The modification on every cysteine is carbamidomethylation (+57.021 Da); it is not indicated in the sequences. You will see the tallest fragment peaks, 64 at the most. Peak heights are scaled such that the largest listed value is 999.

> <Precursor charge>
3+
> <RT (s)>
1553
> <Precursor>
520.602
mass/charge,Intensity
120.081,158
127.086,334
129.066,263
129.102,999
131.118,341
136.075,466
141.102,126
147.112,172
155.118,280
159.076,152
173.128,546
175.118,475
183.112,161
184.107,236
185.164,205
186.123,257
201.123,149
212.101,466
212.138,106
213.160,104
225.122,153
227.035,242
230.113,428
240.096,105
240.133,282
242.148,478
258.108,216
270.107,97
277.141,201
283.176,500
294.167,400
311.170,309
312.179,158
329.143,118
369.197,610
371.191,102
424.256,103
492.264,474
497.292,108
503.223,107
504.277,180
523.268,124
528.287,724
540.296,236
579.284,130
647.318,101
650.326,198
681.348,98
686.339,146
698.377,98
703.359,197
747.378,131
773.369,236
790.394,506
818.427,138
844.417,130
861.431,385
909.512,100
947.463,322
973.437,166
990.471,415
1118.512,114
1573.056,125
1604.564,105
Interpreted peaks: 175.118 y1 +R; 312.179 y2 +H; 369.197 y3 +G; 540.296 y4 +K(+43.01); 703.359 y5 +Y; 790.394 y6 +S; 861.431 y7 +A; 990.471 y8 +E; 129.066 b2 +AG; 230.113 b3 +T; 294.167 y2-H2O; 523.268 y4-NH3; 686.339 y5-NH3; 773.369 y6-NH3; 973.437 y8-NH3; 212.101 b3-H2O; 311.170 b4-H2O; 424.256 b5-H2O; 681.348 b7-H2O; 329.143 int(QEA); 371.191 int(LQE); 136.075 immonium Y
Likeliest peptide: AGTVLQEASYK(+43.01)GHR
Estimated confidence: strong
Other candidates: n/a
Calculated mass: 1558.7852 Da; Bond coverage: 10 of 13; Protein: Coronin-2A (CORO2A, Q92828); Protein's organism: Homo sapiens; Neutral mass: 1558.784 Da; Order not shown by the fragments: A1-G2, V4-Q6

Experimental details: Organism: Homo sapiens. Sample details: strain: HepG2-NTCP-K7; material: cell extract; time: 5 min; extract: streptavidin bead pull-down, urea elution. Peptides were generated by digestion with trypsin. Acquisition details: instrument Orbitrap Exploris 480, fragmentation HCD.